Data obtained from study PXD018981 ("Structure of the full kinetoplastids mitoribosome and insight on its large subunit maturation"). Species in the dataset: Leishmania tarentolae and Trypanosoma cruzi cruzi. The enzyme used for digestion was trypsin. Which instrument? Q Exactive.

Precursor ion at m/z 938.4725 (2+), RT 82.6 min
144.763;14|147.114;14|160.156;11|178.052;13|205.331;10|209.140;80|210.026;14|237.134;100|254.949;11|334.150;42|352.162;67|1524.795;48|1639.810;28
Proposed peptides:
1. HVDPSTNQLC[Carbamidomethyl]HLDIVK: low, 60%
Neutral mass: 1874.930 Da
Peak labels: y1 147.114; a2 209.140; b2 237.134; b3-H2O 334.150; b3 352.162; y13 1524.795; y14 1639.810